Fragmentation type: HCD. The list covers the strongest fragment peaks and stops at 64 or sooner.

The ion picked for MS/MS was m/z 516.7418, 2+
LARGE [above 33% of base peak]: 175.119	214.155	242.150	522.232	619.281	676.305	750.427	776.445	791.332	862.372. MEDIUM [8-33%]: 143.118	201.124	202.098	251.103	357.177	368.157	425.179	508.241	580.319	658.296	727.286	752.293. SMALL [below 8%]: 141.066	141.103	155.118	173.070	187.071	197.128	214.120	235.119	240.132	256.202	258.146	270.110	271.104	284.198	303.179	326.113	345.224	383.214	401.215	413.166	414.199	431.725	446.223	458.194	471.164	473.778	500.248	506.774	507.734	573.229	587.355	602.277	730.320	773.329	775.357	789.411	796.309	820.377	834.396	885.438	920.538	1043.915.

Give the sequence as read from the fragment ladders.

From precursor m/z 516.7418 and charge 2+, the neutral mass comes to 1031.469 Da.

y ladder (C-terminus first), start = water + proton (19.018):
y2 271.104: +252.086 = a gap that could be D + H
y3 368.157: +97.053 = P
y4 425.179: +57.022 = G
y5 522.232: +97.053 = P
y6 619.281: +97.049 = P
y7 676.305: +57.024 = G
y8 791.332: +115.027 = D
y9 862.372: +71.040 = A
Mass difference, last y ion to MH+: 170.10 = a gap that could be A + V, or G + L/I

Start at 1.007 (a proton) and follow the b series from the N-terminus:
b2 242.150: +241.143 = a gap that could be L/I + Q
b3 357.177: +115.027 = D
b4 414.199: +57.022 = G

So far the sequence reads <170.10>ADGPPGP<252.086>, with masses in place of the unread parts.

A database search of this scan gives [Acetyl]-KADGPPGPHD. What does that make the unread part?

170.10 = [Acetyl]-K (calculated 170.106)
252.086 = HD (calculated 252.086)
Peptide mass: 1031.467 Da (calculated).

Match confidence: 85%
Also possible: K[Acetyl]ADGPPGPHD - 10%
Assigned peaks (top candidate):
  143.118 a1
  187.071 AD internal
  214.155 a2
  235.119 PH internal
  242.150 b2
  270.110 DGP internal
  271.104 y2
  357.177 b3
  368.157 y3
  414.199 b4
  425.179 y4
  507.734 p-H2O++
  522.232 y5
  619.281 y6
  658.296 y7-H2O
  676.305 y7
  773.329 y8-H2O
  791.332 y8
  862.372 y9